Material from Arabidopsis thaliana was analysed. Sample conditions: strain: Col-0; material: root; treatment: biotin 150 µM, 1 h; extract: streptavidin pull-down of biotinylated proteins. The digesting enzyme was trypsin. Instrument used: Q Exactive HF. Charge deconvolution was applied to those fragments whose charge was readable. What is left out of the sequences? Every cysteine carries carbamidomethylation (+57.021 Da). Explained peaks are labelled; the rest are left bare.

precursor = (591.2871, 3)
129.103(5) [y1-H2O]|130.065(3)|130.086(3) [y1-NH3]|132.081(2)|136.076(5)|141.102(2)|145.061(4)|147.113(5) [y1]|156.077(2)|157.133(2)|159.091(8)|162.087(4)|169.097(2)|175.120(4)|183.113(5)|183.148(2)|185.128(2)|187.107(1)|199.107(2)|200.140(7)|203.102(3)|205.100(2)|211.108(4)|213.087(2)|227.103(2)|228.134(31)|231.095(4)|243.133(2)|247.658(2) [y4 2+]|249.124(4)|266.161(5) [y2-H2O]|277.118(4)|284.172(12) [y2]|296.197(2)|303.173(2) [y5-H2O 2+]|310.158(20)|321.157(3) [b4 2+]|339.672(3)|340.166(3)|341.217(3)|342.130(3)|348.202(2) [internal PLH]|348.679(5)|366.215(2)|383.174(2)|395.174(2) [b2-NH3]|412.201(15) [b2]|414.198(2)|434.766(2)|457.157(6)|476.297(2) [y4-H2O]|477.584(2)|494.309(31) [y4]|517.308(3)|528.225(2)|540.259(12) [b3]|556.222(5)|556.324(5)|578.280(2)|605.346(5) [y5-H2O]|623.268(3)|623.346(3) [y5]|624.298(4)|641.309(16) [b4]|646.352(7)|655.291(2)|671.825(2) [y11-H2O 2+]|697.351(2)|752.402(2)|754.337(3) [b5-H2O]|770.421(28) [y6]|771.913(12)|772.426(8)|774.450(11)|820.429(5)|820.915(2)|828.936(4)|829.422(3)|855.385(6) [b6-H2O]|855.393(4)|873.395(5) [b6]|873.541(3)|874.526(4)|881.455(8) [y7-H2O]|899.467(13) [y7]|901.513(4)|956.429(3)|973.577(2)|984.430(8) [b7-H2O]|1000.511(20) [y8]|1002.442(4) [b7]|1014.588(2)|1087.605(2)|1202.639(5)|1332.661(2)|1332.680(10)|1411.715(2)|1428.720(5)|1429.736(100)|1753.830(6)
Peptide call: GK(+226.08)QTMTEFEPLHK
Chance of being right: 0.70